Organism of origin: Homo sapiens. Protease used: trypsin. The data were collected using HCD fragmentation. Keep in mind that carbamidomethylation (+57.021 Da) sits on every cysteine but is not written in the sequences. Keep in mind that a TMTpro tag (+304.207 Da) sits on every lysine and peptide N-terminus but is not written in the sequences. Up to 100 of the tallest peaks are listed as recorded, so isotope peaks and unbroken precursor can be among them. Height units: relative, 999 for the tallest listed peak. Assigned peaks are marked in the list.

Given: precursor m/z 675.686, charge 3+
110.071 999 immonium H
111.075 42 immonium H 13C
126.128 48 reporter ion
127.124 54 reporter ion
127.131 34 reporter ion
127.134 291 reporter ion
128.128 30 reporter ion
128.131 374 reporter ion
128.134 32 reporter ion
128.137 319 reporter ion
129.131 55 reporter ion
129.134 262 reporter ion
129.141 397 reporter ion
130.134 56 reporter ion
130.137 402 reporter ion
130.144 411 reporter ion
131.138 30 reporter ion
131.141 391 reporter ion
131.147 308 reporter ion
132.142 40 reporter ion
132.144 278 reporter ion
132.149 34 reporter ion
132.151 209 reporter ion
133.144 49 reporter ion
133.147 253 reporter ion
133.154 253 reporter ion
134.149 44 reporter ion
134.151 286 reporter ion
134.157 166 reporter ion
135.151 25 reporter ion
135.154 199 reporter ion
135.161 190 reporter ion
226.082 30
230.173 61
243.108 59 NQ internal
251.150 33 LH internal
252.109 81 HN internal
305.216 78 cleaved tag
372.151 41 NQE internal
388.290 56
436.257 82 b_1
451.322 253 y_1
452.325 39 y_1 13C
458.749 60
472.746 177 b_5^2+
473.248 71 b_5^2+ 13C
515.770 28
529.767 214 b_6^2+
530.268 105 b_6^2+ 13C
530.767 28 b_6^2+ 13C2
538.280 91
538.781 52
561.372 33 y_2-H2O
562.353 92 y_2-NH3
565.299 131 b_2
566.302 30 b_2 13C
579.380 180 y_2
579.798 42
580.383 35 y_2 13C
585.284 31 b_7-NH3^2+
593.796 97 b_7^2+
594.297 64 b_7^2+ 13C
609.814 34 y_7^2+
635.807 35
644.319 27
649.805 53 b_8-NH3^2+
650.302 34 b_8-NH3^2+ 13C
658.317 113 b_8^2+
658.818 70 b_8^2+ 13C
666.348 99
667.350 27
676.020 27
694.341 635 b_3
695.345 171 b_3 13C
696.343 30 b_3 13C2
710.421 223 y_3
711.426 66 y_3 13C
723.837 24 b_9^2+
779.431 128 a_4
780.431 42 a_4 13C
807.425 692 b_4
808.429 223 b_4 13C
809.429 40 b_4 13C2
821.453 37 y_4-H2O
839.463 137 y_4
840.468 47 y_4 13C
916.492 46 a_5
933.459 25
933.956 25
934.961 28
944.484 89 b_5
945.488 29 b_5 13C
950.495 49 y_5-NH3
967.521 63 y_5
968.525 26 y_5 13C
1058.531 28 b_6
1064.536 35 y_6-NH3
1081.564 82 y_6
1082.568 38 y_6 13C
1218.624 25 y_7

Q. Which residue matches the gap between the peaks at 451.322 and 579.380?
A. The spacing comes out at 128.058. That corresponds to glutamine (Q), residue mass 128.059.

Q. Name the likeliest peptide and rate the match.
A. MEELHNQEMQK
Confidence: very high